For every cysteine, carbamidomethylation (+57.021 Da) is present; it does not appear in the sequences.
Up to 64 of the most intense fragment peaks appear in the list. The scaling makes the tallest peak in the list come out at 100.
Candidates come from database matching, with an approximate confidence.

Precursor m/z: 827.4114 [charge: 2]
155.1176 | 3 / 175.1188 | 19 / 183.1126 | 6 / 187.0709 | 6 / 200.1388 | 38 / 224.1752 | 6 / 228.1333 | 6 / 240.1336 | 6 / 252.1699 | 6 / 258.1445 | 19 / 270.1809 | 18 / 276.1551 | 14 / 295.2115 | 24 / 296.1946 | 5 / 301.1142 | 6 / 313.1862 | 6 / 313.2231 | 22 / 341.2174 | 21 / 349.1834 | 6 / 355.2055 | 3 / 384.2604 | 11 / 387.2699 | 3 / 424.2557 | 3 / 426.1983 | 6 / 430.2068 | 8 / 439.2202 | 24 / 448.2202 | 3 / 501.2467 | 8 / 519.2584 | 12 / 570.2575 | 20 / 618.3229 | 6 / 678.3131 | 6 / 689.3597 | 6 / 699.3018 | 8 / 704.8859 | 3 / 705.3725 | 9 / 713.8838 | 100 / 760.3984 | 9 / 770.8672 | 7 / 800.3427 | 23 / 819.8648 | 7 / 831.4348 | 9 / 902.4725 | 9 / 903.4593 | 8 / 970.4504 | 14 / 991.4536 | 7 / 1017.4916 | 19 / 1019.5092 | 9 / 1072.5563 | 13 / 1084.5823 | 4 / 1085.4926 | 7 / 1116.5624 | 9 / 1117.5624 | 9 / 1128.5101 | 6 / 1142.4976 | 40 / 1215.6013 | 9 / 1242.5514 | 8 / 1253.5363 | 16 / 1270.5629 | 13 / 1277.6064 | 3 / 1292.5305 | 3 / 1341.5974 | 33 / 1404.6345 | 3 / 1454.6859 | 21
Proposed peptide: AKLAQGDGITEMYEK
Match probability: 99%
Modified residues: none
Calculated monoisotopic mass: 1652.8080 Da
Explained intensity: 48%
Cleavages seen: 11 of 14
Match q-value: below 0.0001
Source protein: Glutamyl-tRNA(Gln) amidotransferase subunit A (gatA, Q5LP80)
Protein positions: 338-352
Order not fixed by the main ion series: A1-K2, G8-I9, E14-K15
Peak identities:
276.1551 → y2
439.2202 → y3
570.2575 → y4
699.3018 → y5
800.3427 → y6
970.4504 → y8
1085.4926 → y9
1142.4976 → y10
1270.5629 → y11
1341.5974 → y12
1454.6859 → y13
200.1388 → b2
313.2231 → b3
384.2604 → b4
1215.6013 → b12
258.1445 → y2-H2O
448.2202 → y7-H2O^2
1253.5363 → y11-NH3
183.1126 → b2-NH3
295.2115 → b3-H2O
296.1946 → b3-NH3
301.1142 → int(QGD)
313.1862 → int(LAQ)
Probably mixed in: ADSTCVDAAAATAAAER [z=2] - y1 175.1188, b2 187.0709, y6 618.3229, y7 689.3597, y8 760.3984, y9 831.4348, y10 902.4725, y11 1017.4916, y12 1116.5624

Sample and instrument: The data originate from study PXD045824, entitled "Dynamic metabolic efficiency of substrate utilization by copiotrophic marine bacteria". Species listed for the study: Alteromonas macleodii and Ruegeria pomeroyi DSS-3. Recorded for this sample: strain: DSS-3; material: cells; medium: acetate. The digesting enzyme was trypsin. Recorded on Orbitrap Fusion.